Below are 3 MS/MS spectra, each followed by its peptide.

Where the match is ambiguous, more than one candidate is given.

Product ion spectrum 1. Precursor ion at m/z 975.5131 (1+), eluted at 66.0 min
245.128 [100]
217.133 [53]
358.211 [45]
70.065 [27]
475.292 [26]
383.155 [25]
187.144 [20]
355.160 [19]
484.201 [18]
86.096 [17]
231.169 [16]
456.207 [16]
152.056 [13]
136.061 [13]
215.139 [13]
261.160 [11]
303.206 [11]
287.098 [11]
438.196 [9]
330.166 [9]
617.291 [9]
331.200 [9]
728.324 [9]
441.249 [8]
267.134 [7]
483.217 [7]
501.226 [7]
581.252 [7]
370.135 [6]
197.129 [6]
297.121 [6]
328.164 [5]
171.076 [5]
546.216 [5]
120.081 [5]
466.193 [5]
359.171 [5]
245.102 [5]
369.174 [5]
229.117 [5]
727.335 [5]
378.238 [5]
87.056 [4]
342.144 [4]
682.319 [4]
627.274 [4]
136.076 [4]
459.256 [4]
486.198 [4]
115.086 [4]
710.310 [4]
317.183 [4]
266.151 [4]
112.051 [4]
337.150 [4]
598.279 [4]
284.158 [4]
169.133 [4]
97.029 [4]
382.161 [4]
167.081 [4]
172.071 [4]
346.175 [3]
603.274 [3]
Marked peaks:
231.169	y2 +LV
378.238	y3 +F
475.292	y4 +P
215.139	b2 +TL
330.166	b3 +D
501.226	b5 +GN
598.279	b6 +P
369.174	b4-H2O
483.217	b5-H2O
484.201	b5-NH3
581.252	b6-NH3
727.335	b7-H2O
728.324	b7-NH3
187.144	a2
287.098	internal DGN
358.211	internal PFL
359.171	internal NPF
70.065	imm P
86.096	imm L/I
87.056	imm N
120.081	imm F
Shortlist:
1. TLDGNPFLV [95%]

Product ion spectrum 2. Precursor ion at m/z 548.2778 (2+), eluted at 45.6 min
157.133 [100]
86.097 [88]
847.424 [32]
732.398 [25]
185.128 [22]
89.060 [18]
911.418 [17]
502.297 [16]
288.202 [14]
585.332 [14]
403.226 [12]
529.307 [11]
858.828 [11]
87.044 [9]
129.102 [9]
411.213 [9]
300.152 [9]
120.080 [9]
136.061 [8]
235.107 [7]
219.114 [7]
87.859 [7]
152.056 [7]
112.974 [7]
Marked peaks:
288.202	y2 +RL
403.226	y3 +D
502.297	y4 +V
911.418	y7 +DFM[Oxidation]
185.128	b2 +AI
300.152	b3 +D
585.332	y5-CH4SO
732.398	y6-CH4SO
847.424	y7-CH4SO
157.133	a2
86.097	imm L/I
120.080	imm F
Shortlist:
1. AIDFM[Oxidation]VDRL [90%]

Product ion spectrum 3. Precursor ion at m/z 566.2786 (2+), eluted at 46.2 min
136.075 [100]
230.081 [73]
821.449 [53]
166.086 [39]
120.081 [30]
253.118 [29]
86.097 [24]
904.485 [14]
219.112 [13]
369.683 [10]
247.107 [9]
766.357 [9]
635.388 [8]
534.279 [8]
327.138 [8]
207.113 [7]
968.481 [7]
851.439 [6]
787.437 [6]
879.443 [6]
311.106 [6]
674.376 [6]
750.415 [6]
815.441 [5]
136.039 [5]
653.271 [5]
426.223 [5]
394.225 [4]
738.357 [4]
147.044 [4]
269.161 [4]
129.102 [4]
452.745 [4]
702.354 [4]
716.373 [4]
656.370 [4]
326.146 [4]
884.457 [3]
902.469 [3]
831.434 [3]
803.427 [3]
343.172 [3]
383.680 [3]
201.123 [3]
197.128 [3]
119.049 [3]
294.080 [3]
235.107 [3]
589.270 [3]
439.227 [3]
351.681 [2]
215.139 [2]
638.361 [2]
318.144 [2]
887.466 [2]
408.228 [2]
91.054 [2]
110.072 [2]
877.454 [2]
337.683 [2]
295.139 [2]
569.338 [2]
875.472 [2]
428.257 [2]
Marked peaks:
166.086	y1 +F
253.118	y2 +S
635.388	y5 +RLL
750.415	y6 +D
821.449	y7 +A
968.481	y8 +M[Oxidation]
311.106	b2 +YM[Oxidation]
653.271	b5 +ADR
327.138	b5²⁺
766.357	b6 +L
383.680	b6²⁺
879.443	b7 +L
235.107	y2-H2O
904.485	y8-CH4SO
247.107	b2-CH4SO
318.144	b3-CH4SO
589.270	b5-CH4SO
702.354	b6-CH4SO
815.441	b7-CH4SO
902.469	b8-CH4SO
738.357	a6
851.439	a7
534.279	precursor-CH4SO²⁺
201.123	internal LS
343.172	internal ADR
86.097	imm L/I
120.081	imm F
136.075	imm Y
Shortlist:
1. YM[Oxidation]ADRLLSF [99%]

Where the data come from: The sample analysed here came from Homo sapiens. Sample details: material: kidney tumour tissue; clinical group: renal cell carcinoma; extract: HLA class I immunopeptides (W6/32 immunoprecipitation); fraction: 7. Digestion protocol: none (no protease). Spectra from Q Exactive HF.